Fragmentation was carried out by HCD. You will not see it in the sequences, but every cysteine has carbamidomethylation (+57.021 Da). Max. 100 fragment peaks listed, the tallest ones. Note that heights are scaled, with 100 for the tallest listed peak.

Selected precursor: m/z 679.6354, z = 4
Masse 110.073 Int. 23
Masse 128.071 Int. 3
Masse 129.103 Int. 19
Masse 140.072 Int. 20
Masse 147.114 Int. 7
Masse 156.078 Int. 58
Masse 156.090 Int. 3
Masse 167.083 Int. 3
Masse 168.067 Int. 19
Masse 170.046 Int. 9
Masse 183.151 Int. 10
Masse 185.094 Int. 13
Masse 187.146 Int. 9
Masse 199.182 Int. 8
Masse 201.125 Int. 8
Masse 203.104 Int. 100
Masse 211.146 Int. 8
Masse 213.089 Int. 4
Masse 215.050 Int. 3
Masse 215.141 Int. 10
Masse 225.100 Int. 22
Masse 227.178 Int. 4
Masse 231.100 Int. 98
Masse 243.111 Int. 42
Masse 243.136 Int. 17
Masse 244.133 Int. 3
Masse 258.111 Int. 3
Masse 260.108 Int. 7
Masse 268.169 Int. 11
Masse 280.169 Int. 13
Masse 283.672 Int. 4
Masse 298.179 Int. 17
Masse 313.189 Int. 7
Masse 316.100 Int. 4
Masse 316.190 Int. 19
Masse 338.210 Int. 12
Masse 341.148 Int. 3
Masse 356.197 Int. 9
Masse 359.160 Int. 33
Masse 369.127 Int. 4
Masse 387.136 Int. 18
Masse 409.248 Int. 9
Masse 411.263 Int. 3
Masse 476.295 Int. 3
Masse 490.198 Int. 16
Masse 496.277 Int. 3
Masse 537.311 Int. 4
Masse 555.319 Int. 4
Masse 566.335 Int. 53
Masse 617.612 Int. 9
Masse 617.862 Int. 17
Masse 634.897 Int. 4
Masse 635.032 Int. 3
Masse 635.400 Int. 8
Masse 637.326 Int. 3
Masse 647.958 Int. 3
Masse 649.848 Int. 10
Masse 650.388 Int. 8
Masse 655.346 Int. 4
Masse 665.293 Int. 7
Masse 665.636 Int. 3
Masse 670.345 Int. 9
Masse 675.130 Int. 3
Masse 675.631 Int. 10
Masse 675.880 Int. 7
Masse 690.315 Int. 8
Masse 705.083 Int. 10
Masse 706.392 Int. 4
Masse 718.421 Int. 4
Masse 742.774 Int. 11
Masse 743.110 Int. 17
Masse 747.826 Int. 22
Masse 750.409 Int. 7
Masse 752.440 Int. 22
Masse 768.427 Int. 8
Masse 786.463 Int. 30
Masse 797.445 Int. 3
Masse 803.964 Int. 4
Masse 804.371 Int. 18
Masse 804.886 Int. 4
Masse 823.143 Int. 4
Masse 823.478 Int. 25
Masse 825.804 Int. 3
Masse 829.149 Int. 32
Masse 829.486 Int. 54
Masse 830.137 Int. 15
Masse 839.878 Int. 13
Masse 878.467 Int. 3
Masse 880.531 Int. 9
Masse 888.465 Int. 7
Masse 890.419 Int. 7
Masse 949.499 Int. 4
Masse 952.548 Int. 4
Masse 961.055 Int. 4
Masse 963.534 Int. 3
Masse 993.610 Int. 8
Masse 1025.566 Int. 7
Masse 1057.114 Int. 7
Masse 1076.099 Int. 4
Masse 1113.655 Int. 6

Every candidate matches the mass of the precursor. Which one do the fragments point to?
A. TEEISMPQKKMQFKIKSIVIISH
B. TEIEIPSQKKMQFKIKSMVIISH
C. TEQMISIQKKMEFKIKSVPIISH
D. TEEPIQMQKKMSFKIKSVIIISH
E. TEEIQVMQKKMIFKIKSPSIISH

C fits best.

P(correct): 0.99
Fragment annotation: {"Imm-H": 110.073, "y1": 156.078, "PI-CO internal": 183.151, "II-CO internal": 199.182, "IS internal": 201.125, "a2": 203.104, "PI internal": 211.146, "b2-H2O": 213.089, "y2-H2O": 225.100, "II internal": 227.178, "b2": 231.100, "y2": 243.111, "EQ internal": 258.111, "QM internal": 260.108, "y5++": 283.672, "b3-H2O": 341.148, "y3": 356.197, "b3": 359.160, "PIIS internal": 411.263, "b4": 490.198, "y5": 566.335, "y11++": 634.897, "parent-H2O++++": 675.130, "b6": 690.315, "y18+++": 705.083, "y19+++": 742.774, "y19+++ M+1": 743.110, "y7": 752.440, "y20+++": 786.463, "y21+++": 829.149, "y21+++ M+1": 829.486, "y8": 880.531, "y9": 993.610, "y18++": 1057.114, "y19++": 1113.655}